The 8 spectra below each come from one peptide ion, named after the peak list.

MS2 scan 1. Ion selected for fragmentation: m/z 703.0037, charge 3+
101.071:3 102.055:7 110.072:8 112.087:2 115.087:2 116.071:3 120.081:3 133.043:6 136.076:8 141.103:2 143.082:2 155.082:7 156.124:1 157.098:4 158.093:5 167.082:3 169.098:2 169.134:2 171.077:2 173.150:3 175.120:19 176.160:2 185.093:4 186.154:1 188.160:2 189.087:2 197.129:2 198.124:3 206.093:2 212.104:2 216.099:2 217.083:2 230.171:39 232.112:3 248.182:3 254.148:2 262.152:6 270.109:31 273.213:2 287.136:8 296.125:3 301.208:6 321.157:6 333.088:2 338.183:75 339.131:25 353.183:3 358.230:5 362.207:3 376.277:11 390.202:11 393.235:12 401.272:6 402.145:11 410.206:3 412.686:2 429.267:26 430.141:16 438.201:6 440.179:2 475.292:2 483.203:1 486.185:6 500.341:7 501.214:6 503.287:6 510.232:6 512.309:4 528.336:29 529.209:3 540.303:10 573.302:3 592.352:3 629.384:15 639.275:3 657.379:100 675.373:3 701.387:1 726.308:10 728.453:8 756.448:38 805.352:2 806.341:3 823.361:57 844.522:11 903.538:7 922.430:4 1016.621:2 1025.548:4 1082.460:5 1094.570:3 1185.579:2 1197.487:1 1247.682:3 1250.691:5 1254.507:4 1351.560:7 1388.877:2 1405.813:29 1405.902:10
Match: (+229.16)-AGAVEVPGDC(+57.02)VPSEGDYR - high, 99%
Share of listed intensity explained: 69%
Protein match: Obscurin-like protein 1 (OBSL1, O75147)
Measured neutral mass: 2105.989 Da
Interpreted peaks: 175.120 y1 +R, 338.183 y2 +Y, 510.232 y4 +GD, 639.275 y5 +E, 726.308 y6 +S, 823.361 y7 +P, 922.430 y8 +V, 1082.460 y9 +C(+57.02), 1197.487 y10 +D, 1254.507 y11 +G, 1351.560 y12 +P, 301.208 b1 +(+229.16)-A, 358.230 b2 +G, 429.267 b3 +A, 528.336 b4 +V, 657.379 b5 +E, 756.448 b6 +V, 1025.548 b9 +PGD, 1185.579 b10 +C(+57.02), 158.093 y1-NH3, 321.157 y2-NH3, 805.352 y7-H2O, 806.341 y7-NH3, 273.213 a1, 401.272 a3, 500.341 a4, 629.384 a5, 728.453 a6, 155.082 int(PG), 157.098 int(PS-CO), 167.082 int(PS-H2O), 169.134 int(VP-CO), 185.093 int(PS), 189.087 int(SE-CO), 197.129 int(VP), 217.083 int(SE), 270.109 int(PGD), 333.088 int(GDC(+57.02)), 430.141 int(PGDC(+57.02)), 486.185 int(PSEGD), 529.209 int(PGDC(+57.02)V), 102.055 imm. E, 112.087 imm. R-NH3, 133.043 imm. C(cam), 136.076 imm. Y, 230.171 whole tag

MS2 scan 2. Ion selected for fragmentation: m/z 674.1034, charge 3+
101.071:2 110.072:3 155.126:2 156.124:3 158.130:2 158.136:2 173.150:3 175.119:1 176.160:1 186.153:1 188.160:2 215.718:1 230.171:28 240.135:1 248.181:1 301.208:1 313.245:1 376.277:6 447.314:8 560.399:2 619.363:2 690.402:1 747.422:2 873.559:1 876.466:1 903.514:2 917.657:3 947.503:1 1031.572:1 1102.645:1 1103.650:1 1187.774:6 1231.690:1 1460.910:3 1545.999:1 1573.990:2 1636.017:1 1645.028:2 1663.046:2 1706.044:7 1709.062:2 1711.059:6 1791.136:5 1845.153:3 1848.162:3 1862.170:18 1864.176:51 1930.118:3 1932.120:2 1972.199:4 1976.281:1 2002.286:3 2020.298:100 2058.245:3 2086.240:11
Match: (+229.16)-AK(+229.16)SQTEK(+229.16)LAK(+229.16) - fairly high, 90%
Share of listed intensity explained: 49%
Protein match: Protein FAM98A (FAM98A, Q8NCA5)
Measured neutral mass: 2019.288 Da
Interpreted peaks: 376.277 y1 +K(+229.16), 447.314 y2 +A, 560.399 y3 +L, 917.657 y4 +K(+229.16), 301.208 b1 +(+229.16)-A, 873.559 b4 +K(+229.16)SQ, 1103.650 b6 +TE, 1460.910 b7 +K(+229.16), 1573.990 b8 +L, 1645.028 b9 +A, 1545.999 a8, 2020.298 prec, 101.071 imm. Q, 230.171 whole tag

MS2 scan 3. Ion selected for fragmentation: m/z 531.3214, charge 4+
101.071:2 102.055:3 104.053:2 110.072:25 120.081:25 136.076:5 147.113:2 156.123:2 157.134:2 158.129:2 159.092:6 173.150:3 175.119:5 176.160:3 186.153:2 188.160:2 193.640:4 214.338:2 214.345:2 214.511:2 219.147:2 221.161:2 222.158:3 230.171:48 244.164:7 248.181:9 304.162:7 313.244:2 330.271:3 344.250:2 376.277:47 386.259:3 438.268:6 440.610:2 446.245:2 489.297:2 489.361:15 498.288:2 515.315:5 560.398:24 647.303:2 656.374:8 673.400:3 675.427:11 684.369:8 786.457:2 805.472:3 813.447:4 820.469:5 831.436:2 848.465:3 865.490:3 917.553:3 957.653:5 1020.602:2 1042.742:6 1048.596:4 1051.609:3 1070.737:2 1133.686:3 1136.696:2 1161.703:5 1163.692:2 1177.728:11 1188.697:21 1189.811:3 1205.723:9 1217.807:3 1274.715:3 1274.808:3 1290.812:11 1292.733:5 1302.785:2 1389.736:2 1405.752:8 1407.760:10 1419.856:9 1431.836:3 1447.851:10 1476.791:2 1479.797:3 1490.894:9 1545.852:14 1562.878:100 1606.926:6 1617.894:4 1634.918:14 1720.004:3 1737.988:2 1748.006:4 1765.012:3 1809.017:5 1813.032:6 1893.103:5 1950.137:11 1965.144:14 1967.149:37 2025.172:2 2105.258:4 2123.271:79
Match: (+229.16)-REWFK(+229.16)IEDAIK(+229.16) - high, 99%
Share of listed intensity explained: 48%
Protein match: Diphosphoinositol polyphosphate phosphohydrolase 1 (NUDT3, O95989)
Measured neutral mass: 2121.256 Da
Interpreted peaks: 376.277 y1 +K(+229.16), 489.361 y2 +I, 560.398 y3 +A, 675.427 y4 +D, 917.553 y6 +IE, 1274.808 y7 +K(+229.16), 193.640 b1++ +(+229.16)-R, 515.315 b2 +E, 848.465 b4 +WF, 1205.723 b5 +K(+229.16), 1447.851 b7 +IE, 1562.878 b8 +D, 786.457 y5-H2O, 498.288 b2-NH3, 684.369 b3-NH3, 831.436 b4-NH3, 1188.697 b5-NH3, 1545.852 b8-NH3, 865.490 b10-NH3++, 673.400 a3, 820.469 a4, 1177.728 a5, 1419.856 a7, 102.055 imm. E, 120.081 imm. F, 159.092 imm. W, 230.171 whole tag

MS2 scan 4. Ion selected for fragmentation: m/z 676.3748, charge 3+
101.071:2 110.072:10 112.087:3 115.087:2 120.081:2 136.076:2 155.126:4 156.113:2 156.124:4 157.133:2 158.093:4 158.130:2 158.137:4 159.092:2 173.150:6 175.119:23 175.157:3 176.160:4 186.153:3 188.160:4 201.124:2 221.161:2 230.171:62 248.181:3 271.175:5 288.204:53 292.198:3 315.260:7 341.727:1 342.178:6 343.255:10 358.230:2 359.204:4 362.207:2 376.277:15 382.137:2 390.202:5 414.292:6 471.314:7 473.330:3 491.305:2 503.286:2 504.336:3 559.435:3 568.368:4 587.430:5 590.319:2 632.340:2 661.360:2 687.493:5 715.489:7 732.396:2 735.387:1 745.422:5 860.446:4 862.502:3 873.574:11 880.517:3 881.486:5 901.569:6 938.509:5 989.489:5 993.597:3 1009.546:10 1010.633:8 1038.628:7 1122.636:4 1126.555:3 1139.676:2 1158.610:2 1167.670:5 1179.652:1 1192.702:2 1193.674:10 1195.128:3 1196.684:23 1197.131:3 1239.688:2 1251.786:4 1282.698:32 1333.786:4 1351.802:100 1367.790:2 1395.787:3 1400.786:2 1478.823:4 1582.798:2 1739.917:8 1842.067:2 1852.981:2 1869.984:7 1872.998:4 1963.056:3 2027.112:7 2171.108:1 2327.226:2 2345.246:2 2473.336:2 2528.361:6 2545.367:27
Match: (+229.16)-K(+229.16)QWHEDITQDLR - high, 99%
Share of listed intensity explained: 44%
Protein match: Histone acetyltransferase p300 (EP300, Q09472)
Measured neutral mass: 2026.103 Da
Interpreted peaks: 175.119 y1 +R, 288.204 y2 +L, 632.340 y5 +TQD, 745.422 y6 +I, 860.446 y7 +D, 989.489 y8 +E, 1126.555 y9 +H, 587.430 b1 +(+229.16)-K(+229.16), 715.489 b2 +Q, 901.569 b3 +W, 1038.628 b4 +H, 1167.670 b5 +E, 1282.698 b6 +D, 1395.787 b7 +I, 1739.917 b10 +TQD, 158.093 y1-NH3, 271.175 y2-NH3, 1478.823 b8-H2O, 559.435 a1, 687.493 a2, 873.574 a3, 1010.633 a4, 1139.676 a5, 1367.790 a7, 2027.112 prec, 382.137 int(HED), 101.071 imm. Q, 110.072 imm. H, 112.087 imm. R-NH3, 159.092 imm. W, 230.171 whole tag

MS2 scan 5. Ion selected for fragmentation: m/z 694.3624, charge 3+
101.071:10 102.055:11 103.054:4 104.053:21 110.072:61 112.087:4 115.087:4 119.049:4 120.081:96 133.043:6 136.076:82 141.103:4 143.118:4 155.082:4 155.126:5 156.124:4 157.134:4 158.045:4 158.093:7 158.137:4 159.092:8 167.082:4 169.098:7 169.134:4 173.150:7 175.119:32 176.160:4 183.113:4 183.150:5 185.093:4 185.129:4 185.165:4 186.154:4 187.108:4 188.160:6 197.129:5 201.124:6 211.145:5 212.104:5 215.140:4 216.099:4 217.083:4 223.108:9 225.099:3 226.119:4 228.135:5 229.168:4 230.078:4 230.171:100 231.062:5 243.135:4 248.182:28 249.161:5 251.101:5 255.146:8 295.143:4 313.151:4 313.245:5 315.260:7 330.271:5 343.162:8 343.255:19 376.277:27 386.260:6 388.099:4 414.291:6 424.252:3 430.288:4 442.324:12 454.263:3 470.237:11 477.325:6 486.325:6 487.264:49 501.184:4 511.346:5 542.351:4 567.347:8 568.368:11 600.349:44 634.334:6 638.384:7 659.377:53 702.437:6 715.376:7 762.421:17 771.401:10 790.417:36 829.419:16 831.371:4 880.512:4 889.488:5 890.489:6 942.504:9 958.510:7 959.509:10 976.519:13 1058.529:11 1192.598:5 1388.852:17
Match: (+229.16)-LVC(+57.02)GMVSYLNDLPSQR - high, 99%
Share of listed intensity explained: 50%
Protein match: Peroxisomal acyl-coenzyme A oxidase 1 (ACOX1, Q15067)
Measured neutral mass: 2080.065 Da
Interpreted peaks: 175.119 y1 +R, 487.264 y4 +PSQ, 600.349 y5 +L, 715.376 y6 +D, 829.419 y7 +N, 942.504 y8 +L, 1192.598 y10 +SY, 343.255 b1 +(+229.16)-L, 442.324 b2 +V, 659.377 b4 +C(+57.02)G, 790.417 b5 +M, 889.488 b6 +V, 976.519 b7 +S, 158.093 y1-NH3, 470.237 y4-NH3, 958.510 b7-H2O, 315.260 a1, 762.421 a5, 295.143 int(PSQ-H2O), 313.151 int(PSQ), 343.162 int(LND), 101.071 imm. Q, 104.053 imm. M, 112.087 imm. R-NH3, 133.043 imm. C(cam), 136.076 imm. Y, 230.171 whole tag

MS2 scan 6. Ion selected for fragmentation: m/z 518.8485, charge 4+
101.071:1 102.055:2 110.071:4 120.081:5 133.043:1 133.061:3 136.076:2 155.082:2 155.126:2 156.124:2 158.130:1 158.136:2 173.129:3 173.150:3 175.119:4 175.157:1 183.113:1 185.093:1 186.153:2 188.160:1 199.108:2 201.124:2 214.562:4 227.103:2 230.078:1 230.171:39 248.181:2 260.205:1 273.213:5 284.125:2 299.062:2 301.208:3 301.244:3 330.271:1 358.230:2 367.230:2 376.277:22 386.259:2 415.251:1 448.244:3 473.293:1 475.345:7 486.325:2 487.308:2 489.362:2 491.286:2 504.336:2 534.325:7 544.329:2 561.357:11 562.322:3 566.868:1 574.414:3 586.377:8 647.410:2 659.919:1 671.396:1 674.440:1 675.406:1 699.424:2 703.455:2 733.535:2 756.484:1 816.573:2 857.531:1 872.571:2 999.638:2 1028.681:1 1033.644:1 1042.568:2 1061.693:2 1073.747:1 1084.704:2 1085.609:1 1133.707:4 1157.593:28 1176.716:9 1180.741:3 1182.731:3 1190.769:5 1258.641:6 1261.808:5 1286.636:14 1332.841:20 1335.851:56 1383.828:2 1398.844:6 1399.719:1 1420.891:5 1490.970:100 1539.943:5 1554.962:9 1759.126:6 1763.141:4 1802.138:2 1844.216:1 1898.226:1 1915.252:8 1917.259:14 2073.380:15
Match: (+229.16)-QK(+229.16)NAVLNK(+229.16)LK(+229.16) - fairly high, 90%
Share of listed intensity explained: 12%
Protein match: Transmembrane and coiled-coil domain-containing protein 3 (TMCO3, Q6UWJ1)
Measured neutral mass: 2071.365 Da
Interpreted peaks: 376.277 y1 +K(+229.16), 489.362 y2 +L, 1073.747 y5 +LNK(+229.16), 358.230 b1 +(+229.16)-Q, 999.638 b5, 101.071 imm. Q, 230.171 whole tag

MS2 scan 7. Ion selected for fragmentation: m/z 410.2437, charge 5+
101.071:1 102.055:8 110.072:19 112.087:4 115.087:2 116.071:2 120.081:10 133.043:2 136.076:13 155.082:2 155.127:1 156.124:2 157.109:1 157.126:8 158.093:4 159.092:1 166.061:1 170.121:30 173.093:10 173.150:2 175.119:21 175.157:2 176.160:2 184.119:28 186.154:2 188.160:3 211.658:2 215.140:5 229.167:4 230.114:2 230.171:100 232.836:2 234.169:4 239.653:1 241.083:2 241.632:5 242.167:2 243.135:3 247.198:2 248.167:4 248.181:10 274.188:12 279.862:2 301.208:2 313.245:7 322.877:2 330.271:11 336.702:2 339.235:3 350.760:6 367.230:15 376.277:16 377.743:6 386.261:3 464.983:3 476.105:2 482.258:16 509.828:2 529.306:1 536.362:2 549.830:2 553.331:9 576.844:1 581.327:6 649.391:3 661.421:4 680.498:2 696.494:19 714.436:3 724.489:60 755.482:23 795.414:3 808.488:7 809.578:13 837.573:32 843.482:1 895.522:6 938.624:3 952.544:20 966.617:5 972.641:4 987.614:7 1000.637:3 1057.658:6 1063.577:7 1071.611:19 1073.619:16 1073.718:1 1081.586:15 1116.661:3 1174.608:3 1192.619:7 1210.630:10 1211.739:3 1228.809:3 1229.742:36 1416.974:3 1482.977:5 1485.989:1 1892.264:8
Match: (+229.16)-HK(+229.16)LEEGSFK(+229.16)ER - high, 99%
Share of listed intensity explained: 52%
Protein match: Transcription elongation factor A protein-like 1 (TCEAL1, Q15170)
Measured neutral mass: 2046.182 Da
Interpreted peaks: 175.119 y1 +R, 661.421 y3 +K(+229.16)E, 808.488 y4 +F, 895.522 y5 +S, 952.544 y6 +G, 1081.586 y7 +E, 1210.630 y8 +E, 367.230 b1 +(+229.16)-H, 184.119 b1++, 724.489 b2 +K(+229.16), 242.167 b2+++, 837.573 b3 +L, 279.862 b3+++, 966.617 b4 +E, 322.877 b4+++, 576.844 b6++ +EG, 157.109 y1-H2O, 158.093 y1-NH3, 1063.577 y7-H2O, 1192.619 y8-H2O, 339.235 a1, 696.494 a2, 809.578 a3, 938.624 a4, 649.391 int(GSFK(+229.16)), 102.055 imm. E, 110.072 imm. H, 112.087 imm. R-NH3, 120.081 imm. F, 230.171 whole tag

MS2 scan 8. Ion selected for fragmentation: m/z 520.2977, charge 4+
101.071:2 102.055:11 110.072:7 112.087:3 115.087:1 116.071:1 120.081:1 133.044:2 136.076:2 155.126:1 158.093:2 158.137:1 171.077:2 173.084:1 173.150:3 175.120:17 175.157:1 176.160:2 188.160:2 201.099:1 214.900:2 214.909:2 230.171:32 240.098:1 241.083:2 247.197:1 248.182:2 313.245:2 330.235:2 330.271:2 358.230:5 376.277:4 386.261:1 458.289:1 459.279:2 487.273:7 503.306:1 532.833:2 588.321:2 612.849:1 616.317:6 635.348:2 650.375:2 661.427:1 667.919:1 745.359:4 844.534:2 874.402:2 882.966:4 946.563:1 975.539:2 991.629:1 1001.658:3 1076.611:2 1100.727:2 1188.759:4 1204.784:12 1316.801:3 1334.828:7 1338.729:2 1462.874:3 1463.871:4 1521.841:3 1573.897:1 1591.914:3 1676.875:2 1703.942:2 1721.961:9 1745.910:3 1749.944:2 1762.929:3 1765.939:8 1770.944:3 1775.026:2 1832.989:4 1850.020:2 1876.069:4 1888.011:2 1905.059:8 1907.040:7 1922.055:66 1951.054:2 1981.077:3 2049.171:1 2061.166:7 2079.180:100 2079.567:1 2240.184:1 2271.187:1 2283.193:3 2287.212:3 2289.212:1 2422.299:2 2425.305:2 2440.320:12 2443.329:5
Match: (+229.16)-QEEEESVK(+229.16)K(+229.16)ER - high, 99%
Share of listed intensity explained: 27%
Protein match: YTH domain-containing family protein 2 (YTHDF2, Q9Y5A9)
Measured neutral mass: 2077.162 Da
Interpreted peaks: 175.120 y1 +R, 661.427 y3 +K(+229.16)E, 1204.784 y6 +SVK(+229.16), 1462.874 y8 +EE, 1591.914 y9 +E, 358.230 b1 +(+229.16)-Q, 487.273 b2 +E, 616.317 b3 +E, 745.359 b4 +E, 874.402 b5 +E, 1775.026 b9, 158.093 y1-NH3, 1001.658 y4-NH3, 1100.727 y5-NH3, 1316.801 y7-NH3, 1573.897 y9-H2O, 1703.942 y10-NH3, 330.235 a1, 459.279 a2, 588.321 a3, 101.071 imm. Q, 102.055 imm. E, 112.087 imm. R-NH3, 230.171 whole tag, 1463.871 y8 iso1

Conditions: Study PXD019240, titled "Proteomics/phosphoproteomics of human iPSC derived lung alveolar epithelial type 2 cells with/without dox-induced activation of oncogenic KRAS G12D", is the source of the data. Source organism: Homo sapiens. The peptides come from proteins digested with trypsin. Spectra from Q Exactive HF-X. The software merged each recognised isotope cluster into one peak at charge 1.